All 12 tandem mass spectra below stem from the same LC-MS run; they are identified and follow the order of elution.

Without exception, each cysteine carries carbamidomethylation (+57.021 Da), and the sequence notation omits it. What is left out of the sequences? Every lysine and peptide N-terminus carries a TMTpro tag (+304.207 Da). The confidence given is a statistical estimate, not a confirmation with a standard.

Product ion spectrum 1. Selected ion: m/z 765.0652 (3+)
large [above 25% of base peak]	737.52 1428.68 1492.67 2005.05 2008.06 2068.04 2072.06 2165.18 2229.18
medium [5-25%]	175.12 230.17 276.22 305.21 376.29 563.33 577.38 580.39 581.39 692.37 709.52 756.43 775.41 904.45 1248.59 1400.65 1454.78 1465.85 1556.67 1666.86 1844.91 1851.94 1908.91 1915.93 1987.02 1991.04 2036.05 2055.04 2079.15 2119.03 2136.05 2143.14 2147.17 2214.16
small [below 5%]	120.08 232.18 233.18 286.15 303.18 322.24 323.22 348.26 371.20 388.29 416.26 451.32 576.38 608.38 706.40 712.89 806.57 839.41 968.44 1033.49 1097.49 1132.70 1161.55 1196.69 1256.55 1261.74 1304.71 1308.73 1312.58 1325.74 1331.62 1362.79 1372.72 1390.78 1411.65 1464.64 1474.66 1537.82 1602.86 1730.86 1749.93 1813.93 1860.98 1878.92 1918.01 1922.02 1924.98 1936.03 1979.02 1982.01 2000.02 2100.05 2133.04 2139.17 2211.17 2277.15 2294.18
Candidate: KPM(ox)SQEEM(ox)EFIQR (confidence 90%)
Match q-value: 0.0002
Explained peaks: 120.08 -> immonium F | 175.12 -> y1 | 286.15 -> y2-NH3 | 303.18 -> y2 | 305.21 -> intact tag | 416.26 -> y3 | 563.33 -> y4 | 692.37 -> y5 | 709.52 -> a1 | 737.52 -> b1 | 775.41 -> y6-CH4SO | 806.57 -> a2 | 839.41 -> y6 | 904.45 -> y7-CH4SO | 968.44 -> y7 | 1033.49 -> y8-CH4SO | 1097.49 -> y8 | 1132.70 -> b5-CH4SO | 1161.55 -> y9-CH4SO | 1196.69 -> b5 | 1248.59 -> y10-CH4SO | 1261.74 -> b6-CH4SO | 1312.58 -> y10 | 1325.74 -> b6 | 1390.78 -> b7-CH4SO | 1454.78 -> b7 | 1492.67 -> y12-CH4SO | 1537.82 -> b8-CH4SO | 1556.67 -> y12 | 1666.86 -> b9-CH4SO | 1730.86 -> b9 | 1813.93 -> b10-CH4SO

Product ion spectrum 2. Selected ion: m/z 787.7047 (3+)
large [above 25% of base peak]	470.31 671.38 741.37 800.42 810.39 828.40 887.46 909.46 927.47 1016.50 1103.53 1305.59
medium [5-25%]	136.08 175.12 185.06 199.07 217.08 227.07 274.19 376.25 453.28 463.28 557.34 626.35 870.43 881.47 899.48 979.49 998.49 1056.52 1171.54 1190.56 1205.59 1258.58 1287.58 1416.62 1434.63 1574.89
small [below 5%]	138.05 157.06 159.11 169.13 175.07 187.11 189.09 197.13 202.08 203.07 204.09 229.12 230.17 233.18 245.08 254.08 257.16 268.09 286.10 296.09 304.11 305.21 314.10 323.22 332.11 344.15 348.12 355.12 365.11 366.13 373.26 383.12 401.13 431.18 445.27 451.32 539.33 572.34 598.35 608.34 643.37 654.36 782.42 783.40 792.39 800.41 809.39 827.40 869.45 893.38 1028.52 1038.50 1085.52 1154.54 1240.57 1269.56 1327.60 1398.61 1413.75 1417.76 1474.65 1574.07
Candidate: ASYDSVEDSSESENSPVVR (confidence 99%)
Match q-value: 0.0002
Explained peaks: 136.08 -> immonium Y | 157.06 -> int(SS-H2O) | 159.11 -> int(SV-CO) | 169.13 -> int(PV-CO) | 175.07 -> int(SS) | 175.12 -> y1 | 185.06 -> int(DS-H2O) | 187.11 -> int(SV) | 189.09 -> int(SE-CO) | 197.13 -> int(PV) | 199.07 -> int(SE-H2O) | 202.08 -> int(NS) | 203.07 -> int(DS) | 217.08 -> int(SE) | 227.07 -> int(ED-H2O) | 229.12 -> int(VE) | 245.08 -> int(ED) | 257.16 -> y2-NH3 | 274.19 -> y2 | 286.10 -> int(SSE-H2O) | 304.11 -> int(SSE) | 305.21 -> intact tag | 314.10 -> int(EDS-H2O) | 332.11 -> int(EDS) | 344.15 -> int(VED) | 348.12 -> int(SYD-H2O) | 366.13 -> int(SYD) | 373.26 -> y3 | 376.25 -> b1 | 431.18 -> int(DSVE) | 445.27 -> b2-H2O | 453.28 -> y4-NH3 | 463.28 -> b2 | 470.31 -> y4 | 539.33 -> y5-H2O | 557.34 -> y5 | 598.35 -> a3 | 608.34 -> b3-H2O | 626.35 -> b3 | 654.36 -> y6-NH3 | 671.38 -> y6 | 741.37 -> b4 | 782.42 -> y7-H2O | 783.40 -> y7-NH3 | 800.41 -> a5 | 800.42 -> y7 | 810.39 -> b5-H2O | 828.40 -> b5 | 869.45 -> y8-H2O | 870.43 -> y8-NH3 | 887.46 -> y8 | 899.48 -> a6 | 909.46 -> b6-H2O | 927.47 -> b6 | 998.49 -> y9-H2O | 1016.50 -> y9 | 1028.52 -> a7 | 1038.50 -> b7-H2O | 1056.52 -> b7 | 1085.52 -> y10-H2O | 1103.53 -> y10 | 1171.54 -> b8 | 1190.56 -> y11 | 1240.57 -> b9-H2O | 1258.58 -> b9 | 1287.58 -> y12-H2O | 1305.59 -> y12 | 1327.60 -> b10-H2O | 1416.62 -> y13-H2O | 1434.63 -> y13 | 1474.65 -> b11

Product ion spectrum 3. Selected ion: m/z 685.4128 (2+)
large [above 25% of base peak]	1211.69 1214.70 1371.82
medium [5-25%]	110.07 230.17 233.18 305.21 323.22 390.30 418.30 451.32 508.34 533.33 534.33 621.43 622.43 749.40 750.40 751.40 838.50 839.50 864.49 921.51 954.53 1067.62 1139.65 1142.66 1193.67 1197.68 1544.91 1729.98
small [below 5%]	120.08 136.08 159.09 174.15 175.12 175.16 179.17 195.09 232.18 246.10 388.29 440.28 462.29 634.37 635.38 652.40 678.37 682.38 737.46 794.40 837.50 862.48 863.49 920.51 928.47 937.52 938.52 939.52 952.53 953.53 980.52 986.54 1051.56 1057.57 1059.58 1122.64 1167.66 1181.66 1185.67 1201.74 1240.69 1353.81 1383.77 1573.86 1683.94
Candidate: IDTDLGK (confidence 90%)
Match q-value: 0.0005
Explained peaks: 305.21 -> intact tag | 390.30 -> a1 | 418.30 -> b1 | 451.32 -> y1 | 508.34 -> y2 | 533.33 -> b2 | 621.43 -> y3 | 634.37 -> b3 | 749.40 -> b4 | 837.50 -> y5 | 862.48 -> b5 | 952.53 -> y6

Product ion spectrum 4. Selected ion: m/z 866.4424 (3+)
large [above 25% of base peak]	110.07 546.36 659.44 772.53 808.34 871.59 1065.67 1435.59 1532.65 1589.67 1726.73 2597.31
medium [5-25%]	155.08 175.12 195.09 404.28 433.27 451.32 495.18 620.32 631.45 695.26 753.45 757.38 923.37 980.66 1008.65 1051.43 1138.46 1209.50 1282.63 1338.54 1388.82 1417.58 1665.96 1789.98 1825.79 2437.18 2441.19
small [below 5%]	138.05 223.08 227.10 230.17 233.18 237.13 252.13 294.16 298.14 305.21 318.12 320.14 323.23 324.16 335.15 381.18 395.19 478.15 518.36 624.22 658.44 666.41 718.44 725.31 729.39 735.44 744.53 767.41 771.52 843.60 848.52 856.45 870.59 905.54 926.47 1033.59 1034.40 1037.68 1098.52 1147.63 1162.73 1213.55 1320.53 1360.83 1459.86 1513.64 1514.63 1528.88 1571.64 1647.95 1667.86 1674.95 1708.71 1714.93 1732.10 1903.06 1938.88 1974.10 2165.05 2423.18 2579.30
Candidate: QLIIVHGPPEASQDLAECCR (confidence 99%)
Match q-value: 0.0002
Explained peaks: 110.07 -> immonium H | 155.08 -> int(GP) | 175.12 -> y1 | 195.09 -> int(HG) | 227.10 -> int(PE) | 237.13 -> int(VH) | 252.13 -> int(GPP) | 294.16 -> int(VHG) | 298.14 -> int(PEA) | 305.21 -> intact tag | 318.12 -> y2-NH3 | 324.16 -> int(PPE) | 335.15 -> y2 | 381.18 -> int(GPPE) | 395.19 -> int(PPEA) | 433.27 -> b1 | 478.15 -> y3-NH3 | 495.18 -> y3 | 518.36 -> a2 | 546.36 -> b2 | 624.22 -> y4 | 631.45 -> a3 | 659.44 -> b3 | 695.26 -> y5 | 744.53 -> a4 | 772.53 -> b4 | 808.34 -> y6 | 843.60 -> a5 | 871.59 -> b5 | 923.37 -> y7 | 980.66 -> a6 | 1008.65 -> b6 | 1034.40 -> y8-NH3 | 1037.68 -> a7 | 1051.43 -> y8 | 1065.67 -> b7 | 1138.46 -> y9 | 1162.73 -> b8 | 1209.50 -> y10 | 1320.53 -> y11-H2O | 1338.54 -> y11 | 1360.83 -> a10 | 1388.82 -> b10 | 1417.58 -> y12-H2O | 1435.59 -> y12 | 1459.86 -> b11 | 1514.63 -> y13-H2O | 1528.88 -> b12-H2O | 1532.65 -> y13 | 1589.67 -> y14 | 1674.95 -> b13 | 1708.71 -> y15-H2O | 1726.73 -> y15 | 1789.98 -> b14 | 1825.79 -> y16 | 1903.06 -> b15 | 1938.88 -> y17 | 1974.10 -> b16 | 2165.05 -> y19 | 2597.31 -> p

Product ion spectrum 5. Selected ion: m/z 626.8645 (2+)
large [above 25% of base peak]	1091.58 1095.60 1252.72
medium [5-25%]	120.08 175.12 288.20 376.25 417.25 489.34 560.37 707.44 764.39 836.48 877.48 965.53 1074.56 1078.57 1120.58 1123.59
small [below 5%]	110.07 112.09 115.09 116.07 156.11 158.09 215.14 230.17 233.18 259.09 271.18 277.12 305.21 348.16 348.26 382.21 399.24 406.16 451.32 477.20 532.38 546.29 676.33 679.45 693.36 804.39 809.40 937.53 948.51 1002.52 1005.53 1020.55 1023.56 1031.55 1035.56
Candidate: ALAFEELR (confidence 99%)
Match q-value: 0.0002
Explained peaks: 112.09 -> immonium R-NH3 | 120.08 -> immonium F | 158.09 -> y1-NH3 | 175.12 -> y1 | 271.18 -> y2-NH3 | 288.20 -> y2 | 305.21 -> intact tag | 348.16 -> int(AFE) | 348.26 -> a1 | 376.25 -> b1 | 399.24 -> y3-H2O | 406.16 -> int(FEE) | 417.25 -> y3 | 477.20 -> int(AFEE) | 489.34 -> b2 | 532.38 -> a3 | 546.29 -> y4 | 560.37 -> b3 | 676.33 -> y5-NH3 | 679.45 -> a4 | 693.36 -> y5 | 707.44 -> b4 | 764.39 -> y6 | 836.48 -> b5 | 877.48 -> y7 | 937.53 -> a6 | 965.53 -> b6 | 1252.72 -> p

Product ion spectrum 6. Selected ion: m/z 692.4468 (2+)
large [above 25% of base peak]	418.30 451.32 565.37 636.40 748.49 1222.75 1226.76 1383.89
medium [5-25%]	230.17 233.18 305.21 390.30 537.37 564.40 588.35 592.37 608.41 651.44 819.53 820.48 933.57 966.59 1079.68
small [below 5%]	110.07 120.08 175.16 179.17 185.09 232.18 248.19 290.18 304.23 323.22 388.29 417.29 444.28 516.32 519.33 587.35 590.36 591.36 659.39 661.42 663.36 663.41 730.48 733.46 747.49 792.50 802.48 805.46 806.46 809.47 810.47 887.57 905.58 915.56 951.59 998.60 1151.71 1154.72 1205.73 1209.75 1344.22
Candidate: LFAPSIK (confidence 99%)
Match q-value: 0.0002
Explained peaks: 120.08 -> immonium F | 185.09 -> int(PS) | 305.21 -> intact tag | 390.30 -> a1 | 418.30 -> b1 | 451.32 -> y1 | 537.37 -> a2 | 564.40 -> y2 | 565.37 -> b2 | 608.41 -> a3 | 636.40 -> b3 | 651.44 -> y3 | 730.48 -> y4-H2O | 733.46 -> b4 | 748.49 -> y4 | 792.50 -> a5 | 802.48 -> b5-H2O | 819.53 -> y5 | 820.48 -> b5 | 905.58 -> a6 | 915.56 -> b6-H2O | 933.57 -> b6 | 966.59 -> y6 | 1383.89 -> p

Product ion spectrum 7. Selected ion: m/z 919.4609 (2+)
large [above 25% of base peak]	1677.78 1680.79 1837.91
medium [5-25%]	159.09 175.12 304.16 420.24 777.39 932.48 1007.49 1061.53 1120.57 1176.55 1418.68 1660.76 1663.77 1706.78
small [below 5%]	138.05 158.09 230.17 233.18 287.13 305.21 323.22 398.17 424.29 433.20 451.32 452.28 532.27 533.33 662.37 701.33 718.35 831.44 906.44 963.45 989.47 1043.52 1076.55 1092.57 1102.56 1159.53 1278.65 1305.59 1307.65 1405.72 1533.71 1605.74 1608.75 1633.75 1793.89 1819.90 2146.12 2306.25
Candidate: DLEDETLWVEER (confidence 99%)
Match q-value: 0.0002
Explained peaks: 158.09 -> y1-NH3 | 159.09 -> immonium W | 175.12 -> y1 | 287.13 -> y2-NH3 | 304.16 -> y2 | 305.21 -> intact tag | 420.24 -> b1 | 433.20 -> y3 | 532.27 -> y4 | 533.33 -> b2 | 662.37 -> b3 | 701.33 -> y5-NH3 | 718.35 -> y5 | 777.39 -> b4 | 831.44 -> y6 | 906.44 -> b5 | 932.48 -> y7 | 989.47 -> b6-H2O | 1007.49 -> b6 | 1043.52 -> y8-H2O | 1061.53 -> y8 | 1092.57 -> a7 | 1102.56 -> b7-H2O | 1120.57 -> b7 | 1159.53 -> y9-NH3 | 1176.55 -> y9 | 1305.59 -> y10 | 1405.72 -> b9 | 1418.68 -> y11 | 1837.91 -> p

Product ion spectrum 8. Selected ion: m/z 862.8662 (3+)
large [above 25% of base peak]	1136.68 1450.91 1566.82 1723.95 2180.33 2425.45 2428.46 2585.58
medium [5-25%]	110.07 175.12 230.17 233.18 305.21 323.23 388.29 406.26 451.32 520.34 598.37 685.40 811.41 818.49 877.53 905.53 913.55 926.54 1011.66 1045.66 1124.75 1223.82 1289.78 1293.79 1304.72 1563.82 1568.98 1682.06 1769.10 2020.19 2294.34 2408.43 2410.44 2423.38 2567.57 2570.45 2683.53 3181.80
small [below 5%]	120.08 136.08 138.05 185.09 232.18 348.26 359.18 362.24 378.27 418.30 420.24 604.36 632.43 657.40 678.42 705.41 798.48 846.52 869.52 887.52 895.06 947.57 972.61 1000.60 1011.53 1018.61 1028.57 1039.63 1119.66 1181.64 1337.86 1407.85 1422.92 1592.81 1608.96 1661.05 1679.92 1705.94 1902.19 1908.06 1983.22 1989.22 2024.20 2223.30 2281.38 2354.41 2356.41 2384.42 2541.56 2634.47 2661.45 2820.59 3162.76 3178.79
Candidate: TPTTLSIKPLGAISPVLNR (confidence 99%)
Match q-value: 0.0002
Explained peaks: 175.12 -> y1 | 305.21 -> intact tag | 378.27 -> a1 | 406.26 -> b1 | 598.37 -> y5 | 604.36 -> b3 | 685.40 -> y6 | 705.41 -> b4 | 798.48 -> y7 | 818.49 -> b5 | 869.52 -> y8 | 877.53 -> a6 | 887.52 -> b6-H2O | 895.06 -> b12++ | 905.53 -> b6 | 926.54 -> y9 | 1000.60 -> b7-H2O | 1018.61 -> b7 | 1039.63 -> y10 | 1119.66 -> y11-NH3 | 1136.68 -> y11 | 1293.79 -> p++ | 1422.92 -> a8 | 1450.91 -> b8 | 1568.98 -> y12 | 1661.05 -> b10 | 1682.06 -> y13 | 1769.10 -> y14 | 1902.19 -> b13 | 1983.22 -> y16 | 1989.22 -> b14

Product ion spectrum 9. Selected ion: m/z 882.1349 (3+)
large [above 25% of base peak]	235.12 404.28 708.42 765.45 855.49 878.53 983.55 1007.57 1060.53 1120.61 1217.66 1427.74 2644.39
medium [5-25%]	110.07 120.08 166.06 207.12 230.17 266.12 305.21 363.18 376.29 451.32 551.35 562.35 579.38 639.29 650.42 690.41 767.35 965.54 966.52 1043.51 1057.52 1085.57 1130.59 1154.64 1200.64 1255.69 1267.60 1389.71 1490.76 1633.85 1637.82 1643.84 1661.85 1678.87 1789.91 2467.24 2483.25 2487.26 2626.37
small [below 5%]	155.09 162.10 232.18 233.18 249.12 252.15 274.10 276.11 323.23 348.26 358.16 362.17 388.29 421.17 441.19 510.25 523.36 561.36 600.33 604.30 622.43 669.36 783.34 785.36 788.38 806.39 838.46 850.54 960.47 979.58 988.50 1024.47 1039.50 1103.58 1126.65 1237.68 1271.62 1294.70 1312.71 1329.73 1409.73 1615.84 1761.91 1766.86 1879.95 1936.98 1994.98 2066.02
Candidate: VFVDIEFTGDPHQFEQK (confidence 99%)
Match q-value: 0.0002
Explained peaks: 110.07 -> immonium H | 120.08 -> immonium F | 207.12 -> int(PH-CO) | 235.12 -> int(PH) | 249.12 -> int(FT) | 266.12 -> int(HQ) | 274.10 -> int(TGD) | 305.21 -> intact tag | 358.16 -> int(DIE) | 362.17 -> int(FVD) | 363.18 -> int(PHQ) | 376.29 -> a1 | 404.28 -> b1 | 421.17 -> int(FTGD) | 451.32 -> y1 | 510.25 -> int(PHQF) | 523.36 -> a2 | 551.35 -> b2 | 561.36 -> y2-H2O | 562.35 -> y2-NH3 | 579.38 -> y2 | 600.33 -> y7-H2O++ | 622.43 -> a3 | 639.29 -> int(PHQFE) | 650.42 -> b3 | 690.41 -> y3-H2O | 708.42 -> y3 | 765.45 -> b4 | 767.35 -> int(PHQFEQ) | 838.46 -> y4-NH3 | 850.54 -> a5 | 855.49 -> y4 | 878.53 -> b5 | 960.47 -> b14-NH3++ | 965.54 -> y5-H2O | 966.52 -> y5-NH3 | 979.58 -> a6 | 983.55 -> y5 | 1007.57 -> b6 | 1103.58 -> y6-NH3 | 1120.61 -> y6 | 1126.65 -> a7 | 1154.64 -> b7 | 1200.64 -> y7-NH3 | 1217.66 -> y7 | 1237.68 -> b8-H2O | 1255.69 -> b8 | 1294.70 -> b9-H2O | 1312.71 -> b9 | 1389.71 -> y9 | 1409.73 -> b10-H2O | 1427.74 -> b10 | 1490.76 -> y10 | 1633.85 -> a12 | 1637.82 -> y11 | 1643.84 -> b12-H2O | 1661.85 -> b12 | 1761.91 -> a13 | 1766.86 -> y12 | 1789.91 -> b13 | 1879.95 -> y13 | 1936.98 -> b14 | 1994.98 -> y14 | 2066.02 -> b15 | 2644.39 -> p

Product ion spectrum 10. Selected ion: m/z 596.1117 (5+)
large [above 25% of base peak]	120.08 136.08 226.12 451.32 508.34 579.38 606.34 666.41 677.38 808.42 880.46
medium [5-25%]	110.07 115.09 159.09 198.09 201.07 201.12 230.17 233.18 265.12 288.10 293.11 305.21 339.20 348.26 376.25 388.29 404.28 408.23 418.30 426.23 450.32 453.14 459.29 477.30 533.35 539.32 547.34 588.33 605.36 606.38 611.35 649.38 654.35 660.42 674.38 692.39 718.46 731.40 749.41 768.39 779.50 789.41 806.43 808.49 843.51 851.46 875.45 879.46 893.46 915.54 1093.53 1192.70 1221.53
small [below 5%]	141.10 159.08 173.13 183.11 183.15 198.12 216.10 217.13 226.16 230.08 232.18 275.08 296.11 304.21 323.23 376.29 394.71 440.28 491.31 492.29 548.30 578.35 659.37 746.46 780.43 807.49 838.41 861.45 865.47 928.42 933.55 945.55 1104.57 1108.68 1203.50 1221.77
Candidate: ATEAMAPQLSLDNCYEVLSAGK (confidence 99%)
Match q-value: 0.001
Explained peaks: 136.08 -> immonium Y | 159.08 -> int(SA) | 173.13 -> int(LS-CO) | 183.11 -> int(LS-H2O) | 198.09 -> int(SAG-H2O) | 198.12 -> int(PQ-CO) | 201.12 -> int(LS) | 216.10 -> int(SAG) | 226.12 -> int(PQ) | 226.16 -> y1++ | 230.08 -> int(DN) | 265.12 -> int(YE-CO) | 275.08 -> int(NC) | 293.11 -> int(YE) | 305.21 -> intact tag | 339.20 -> int(PQL) | 348.26 -> a1 | 376.25 -> b1 | 426.23 -> int(PQLS) | 451.32 -> y1 | 453.14 -> int(CYE) | 459.29 -> b2-H2O | 477.30 -> b2 | 491.31 -> y2-NH3 | 508.34 -> y2 | 539.32 -> int(PQLSL) | 578.35 -> a3 | 579.38 -> y3 | 588.33 -> b3-H2O | 606.34 -> b3 | 649.38 -> y4-NH3 | 654.35 -> int(PQLSLD) | 659.37 -> b4-H2O | 666.41 -> y4 | 677.38 -> b4 | 779.50 -> y5 | 780.43 -> a5 | 808.42 -> b5 | 851.46 -> a6 | 861.45 -> b6-H2O | 879.46 -> b6 | 1104.57 -> b8

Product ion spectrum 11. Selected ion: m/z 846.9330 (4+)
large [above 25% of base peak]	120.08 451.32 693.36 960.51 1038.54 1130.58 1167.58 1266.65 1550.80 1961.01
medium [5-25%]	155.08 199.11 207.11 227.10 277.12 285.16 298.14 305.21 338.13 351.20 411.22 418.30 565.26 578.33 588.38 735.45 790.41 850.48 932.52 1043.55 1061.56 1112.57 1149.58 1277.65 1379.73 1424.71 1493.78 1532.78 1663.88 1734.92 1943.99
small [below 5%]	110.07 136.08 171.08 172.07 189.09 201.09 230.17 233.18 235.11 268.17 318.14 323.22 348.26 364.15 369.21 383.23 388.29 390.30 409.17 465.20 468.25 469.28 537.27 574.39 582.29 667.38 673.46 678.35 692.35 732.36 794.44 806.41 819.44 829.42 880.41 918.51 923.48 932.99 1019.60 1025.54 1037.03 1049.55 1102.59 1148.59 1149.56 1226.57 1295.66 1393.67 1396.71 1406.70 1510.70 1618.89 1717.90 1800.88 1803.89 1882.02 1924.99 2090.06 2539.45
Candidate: ICDPGLTSFEPEALGNLVEGMDFHK (confidence 99%)
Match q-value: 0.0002
Explained peaks: 110.07 -> immonium H | 120.08 -> immonium F | 155.08 -> int(PG) | 171.08 -> int(TS-H2O) | 172.07 -> int(GN) | 189.09 -> int(TS) | 199.11 -> int(EP-CO) | 201.09 -> int(EA) | 207.11 -> int(SF-CO) | 227.10 -> int(EP) | 235.11 -> int(SF) | 268.17 -> int(PGL) | 277.12 -> int(FE) | 285.16 -> int(LGN) | 298.14 -> int(PEA) | 305.21 -> intact tag | 364.15 -> int(SFE) | 369.21 -> int(PGLT) | 390.30 -> a1 | 411.22 -> int(PEAL) | 418.30 -> b1 | 451.32 -> y1 | 465.20 -> int(TSFE) | 468.25 -> int(PEALG) | 578.33 -> b2 | 582.29 -> int(PEALGN) | 588.38 -> y2 | 693.36 -> b3 | 735.45 -> y3 | 790.41 -> b4 | 829.42 -> b5-H2O | 850.48 -> y4 | 923.48 -> y14-H2O++ | 932.52 -> a6 | 960.51 -> b6 | 1037.03 -> y16-NH3++ | 1038.54 -> y6 | 1043.55 -> b7-H2O | 1061.56 -> b7 | 1130.58 -> b8-H2O | 1148.59 -> b8 | 1149.56 -> y7-H2O | 1167.58 -> y7 | 1266.65 -> y8 | 1277.65 -> b9-H2O | 1295.66 -> b9 | 1379.73 -> y9 | 1396.71 -> a10 | 1406.70 -> b10-H2O | 1424.71 -> b10 | 1493.78 -> y10 | 1532.78 -> y11-H2O | 1550.80 -> y11 | 1663.88 -> y12 | 1717.90 -> y13-NH3 | 1734.92 -> y13 | 1943.99 -> y15-NH3 | 1961.01 -> y15 | 2090.06 -> y16

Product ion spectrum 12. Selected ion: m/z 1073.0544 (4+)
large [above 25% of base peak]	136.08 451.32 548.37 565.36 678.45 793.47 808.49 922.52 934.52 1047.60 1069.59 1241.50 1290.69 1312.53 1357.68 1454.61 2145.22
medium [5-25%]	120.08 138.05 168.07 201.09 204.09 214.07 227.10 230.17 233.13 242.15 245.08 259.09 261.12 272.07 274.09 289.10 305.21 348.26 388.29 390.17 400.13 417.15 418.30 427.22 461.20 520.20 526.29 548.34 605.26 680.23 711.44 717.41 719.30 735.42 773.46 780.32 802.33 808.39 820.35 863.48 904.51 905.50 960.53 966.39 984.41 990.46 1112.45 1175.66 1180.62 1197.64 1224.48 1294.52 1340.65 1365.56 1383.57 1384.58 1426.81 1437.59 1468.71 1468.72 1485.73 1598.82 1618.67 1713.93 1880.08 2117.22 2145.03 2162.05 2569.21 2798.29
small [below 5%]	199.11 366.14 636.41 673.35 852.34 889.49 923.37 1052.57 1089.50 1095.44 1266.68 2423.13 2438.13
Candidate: ITSEQALQDPYFQEDPLPTLDVFAGCQIPYPK (confidence 90%)
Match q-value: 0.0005
Explained peaks: 120.08 -> immonium F | 136.08 -> immonium Y | 289.10 -> int(AGC) | 305.21 -> intact tag | 417.15 -> int(AGCQ) | 418.30 -> b1 | 427.22 -> int(PTLD) | 451.32 -> y1 | 520.20 -> int(FQED) | 526.29 -> int(PTLDV) | 548.37 -> y2 | 673.35 -> int(PTLDVF) | 711.44 -> y3 | 717.41 -> b4-H2O | 735.42 -> b4 | 780.32 -> int(PYFQED) | 808.49 -> y4 | 863.48 -> b5 | 934.52 -> b6 | 1047.60 -> b7 | 1175.66 -> b8 | 1266.68 -> y8 | 1290.69 -> b9

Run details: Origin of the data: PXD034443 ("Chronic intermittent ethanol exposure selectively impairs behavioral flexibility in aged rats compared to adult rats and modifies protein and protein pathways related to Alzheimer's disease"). The sample originates from Rattus norvegicus. The sample: material: hippocampus; time: aged (70 weeks old at start); tmt mix: ethanol gavage and water gavage rats; fraction: 1. Enzymatic digestion was performed using trypsin. MS/MS acquired on Q Exactive HF.